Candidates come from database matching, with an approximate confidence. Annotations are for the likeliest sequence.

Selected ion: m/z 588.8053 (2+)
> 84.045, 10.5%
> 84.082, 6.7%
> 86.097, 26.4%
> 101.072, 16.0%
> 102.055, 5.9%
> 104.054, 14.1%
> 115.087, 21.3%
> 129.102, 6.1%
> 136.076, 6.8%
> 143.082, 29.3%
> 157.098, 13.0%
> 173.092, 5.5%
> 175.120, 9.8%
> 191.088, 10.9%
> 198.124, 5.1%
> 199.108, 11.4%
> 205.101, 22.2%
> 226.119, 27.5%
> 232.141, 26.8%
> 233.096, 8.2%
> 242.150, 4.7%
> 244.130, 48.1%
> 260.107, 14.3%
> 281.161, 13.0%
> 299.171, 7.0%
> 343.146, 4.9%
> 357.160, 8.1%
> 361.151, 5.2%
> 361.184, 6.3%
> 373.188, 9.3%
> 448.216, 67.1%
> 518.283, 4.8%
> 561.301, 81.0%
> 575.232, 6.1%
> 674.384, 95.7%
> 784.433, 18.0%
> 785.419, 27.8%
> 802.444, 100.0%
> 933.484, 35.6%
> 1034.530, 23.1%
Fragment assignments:
- 175.12: y1+
- 232.14: y2+
- 361.18: y3+
- 448.22: y4+
- 561.30: y5+
- 674.38: y6+
- 802.44: y7+
- 933.48: y8+
- 1034.53: y9+
- 143.08: b2+
- 244.13: b3+
- 784.43: y7-H2O+
- 785.42: y7-NH3+
- 226.12: b3-H2O+
- 357.16: b4-H2O+
- 115.09: a2+
- 173.09: internal AT
- 205.10: internal TM-CO
- 233.10: internal TM
- 242.15: internal QL
- 260.11: internal MQ
- 373.19: internal MQL
- 84.05: imm E-H2O
- 86.10: imm L/I
- 101.07: imm Q
- 102.06: imm E
- 104.05: imm M
Candidate peptides: {"AATMQLLSEGR": 0.99}
Theoretical neutral mass: 1175.5969 Da
Mass error: -0.7 ppm
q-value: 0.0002
Source protein: F420-dependent glucose-6-phosphate dehydrogenase (fgd2, A0ABY3YS27)
Position in protein: 88-98
Species: Streptomyces rimosus
Measured neutral mass: 1175.596 Da

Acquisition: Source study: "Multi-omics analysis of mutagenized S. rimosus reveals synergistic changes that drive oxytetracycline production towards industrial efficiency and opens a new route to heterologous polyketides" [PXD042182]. Sample: Streptomyces rimosus subsp. rimosus. Sample details: material: cells. Proteolysis: trypsin. Analysis was carried out on Q Exactive HF. Where isotope peaks gave a fragment's charge, it was converted to its singly charged m/z.